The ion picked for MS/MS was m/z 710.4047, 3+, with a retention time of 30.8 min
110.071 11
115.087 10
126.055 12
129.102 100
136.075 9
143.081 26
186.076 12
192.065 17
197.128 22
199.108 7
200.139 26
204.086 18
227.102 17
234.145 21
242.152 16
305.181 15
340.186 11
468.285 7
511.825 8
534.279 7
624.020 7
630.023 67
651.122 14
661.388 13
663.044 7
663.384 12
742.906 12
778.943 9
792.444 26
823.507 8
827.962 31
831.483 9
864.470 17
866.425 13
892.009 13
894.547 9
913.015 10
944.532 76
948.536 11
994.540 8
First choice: AAVPELKKNIAKGEEFVAKS
Estimated probability: 90%
Could also be: none close
Chemical formula: C96H161N25O29
Calculated monoisotopic mass: 2128.1892 Da
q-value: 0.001
Taxon: Diaphorina citri
Assignments:
110.071 11 none
115.087 10 a(2)
126.055 12 none
129.102 100 none
136.075 9 none
143.081 26 b(2)
186.076 12 none
192.065 17 none
197.128 22 none
199.108 7 none
200.139 26 none
204.086 18 none
227.102 17 none
234.145 21 y(2)
242.152 16 b(3)
305.181 15 y(3)
340.186 11 int PEL
468.285 7 int PELK
511.825 8 none
534.279 7 none
624.020 7 none
630.023 67 y(17)^3+
651.122 14 none
661.388 13 none
663.044 7 y(18)^3+
663.384 12 y(18)^3+ isotope
742.906 12 none
778.943 9 none
792.444 26 none
823.507 8 none
827.962 31 none
831.483 9 y(15)^2+
864.470 17 none
866.425 13 y(8)
892.009 13 none
894.547 9 none
913.015 10 b(17)^2+
944.532 76 y(17)^2+
948.536 11 b(18)^2+
994.540 8 none

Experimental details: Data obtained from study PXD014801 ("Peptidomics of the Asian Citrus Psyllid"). Species: Diaphorina citri. Peptides extracted with phenol, chloroform/methanol or TCA/acetone methods, separated by centrifugal ultrafiltration, desalted, and analysed by high-resolution LC-MS/MS on an Orbitrap Fusion Lumos. Digestion: none; peptides measured without protease treatment. The spectra were recorded on Orbitrap Fusion Lumos.